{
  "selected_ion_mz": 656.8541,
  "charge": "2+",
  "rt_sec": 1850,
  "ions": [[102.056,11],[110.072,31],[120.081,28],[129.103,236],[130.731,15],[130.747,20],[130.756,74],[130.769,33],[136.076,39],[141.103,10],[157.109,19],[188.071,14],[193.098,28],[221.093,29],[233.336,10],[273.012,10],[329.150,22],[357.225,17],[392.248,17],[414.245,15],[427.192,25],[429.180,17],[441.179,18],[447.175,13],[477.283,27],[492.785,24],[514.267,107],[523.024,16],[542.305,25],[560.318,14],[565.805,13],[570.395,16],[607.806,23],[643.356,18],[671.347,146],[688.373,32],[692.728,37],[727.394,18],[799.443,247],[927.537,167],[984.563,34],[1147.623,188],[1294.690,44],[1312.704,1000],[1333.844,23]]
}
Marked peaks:
329.150,y2 +YF
514.267,y4 +KG
357.225,b3 +RTV
414.245,b4 +G
542.305,b5 +Q
671.347,b6 +E
799.443,b7 +K
927.537,b8 +K
984.563,b9 +G
492.785,b9++
1147.623,b10 +Y
565.805,b10-NH3++
643.356,a6
1312.704,precursor
477.283,int(KKGY)
102.056,Imm-E
120.081,Imm-F
136.076,Imm-Y
Possible identities:
1. RTVGQEKKGYF (confidence 99%)
Modified residues: none; Molecular formula: C59H93N17O17; Theoretical neutral mass: 1311.6935 Da; Bond coverage: 8 of 10; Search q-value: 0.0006; Protein match: Glutamine synthetase (GLUL, P15104); Residues: 327-337; Species: Homo sapiens; Measured neutral mass: 1311.694 Da

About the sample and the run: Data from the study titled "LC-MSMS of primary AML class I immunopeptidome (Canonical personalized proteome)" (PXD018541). The sample comes from Homo sapiens. The sample: material: leukemic blasts; clinical group: acute myeloid leukemia; extract: MHC class I peptides. Prep note: protease digestion skipped. The instrument was Q Exactive HF.